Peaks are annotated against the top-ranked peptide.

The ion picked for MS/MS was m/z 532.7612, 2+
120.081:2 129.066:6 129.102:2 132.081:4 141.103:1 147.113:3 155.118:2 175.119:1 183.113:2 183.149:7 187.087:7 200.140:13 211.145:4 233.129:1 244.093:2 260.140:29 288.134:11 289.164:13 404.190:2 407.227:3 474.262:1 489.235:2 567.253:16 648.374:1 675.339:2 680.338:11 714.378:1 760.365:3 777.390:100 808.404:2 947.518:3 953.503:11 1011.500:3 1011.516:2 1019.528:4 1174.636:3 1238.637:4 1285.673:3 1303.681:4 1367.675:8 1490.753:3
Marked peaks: 175.119 (y1) | 289.164 (y2) | 404.190 (y3) | 567.253 (y4) | 680.338 (y5) | 777.390 (y6) | 288.134 (b2) | 760.365 (y6-17) | 260.140 (a2) | 183.149 (internal-PL-28) | 211.145 (internal-PL) | 489.235 (internal-PLYD)
Top candidate: TWPLYDNR, probability 99%
Modifications: none | Formula: C49H69N13O14 | Intensity explained: 66% | Bonds covered: 6 of 7 | Protein match: Purple acid phosphatase (LOC113495569, A0A7E5VP75) | Position in protein: 338-345 | Taxon: Trichoplusia ni | Residues whose order the peaks leave open: T1-W2

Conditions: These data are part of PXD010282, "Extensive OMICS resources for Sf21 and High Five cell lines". Species listed for the study: Spodoptera frugiperda and Trichoplusia ni. Conditions of this sample: strain: High Five; material: cells; extract: tryptic peptides, high pH reversed-phase prefractionated; method: MaxQuant Andromeda peak list, HCD FTMS. The digestion used trypsin. Fragment peaks have been charge-reduced to 1+ wherever their charge could be determined.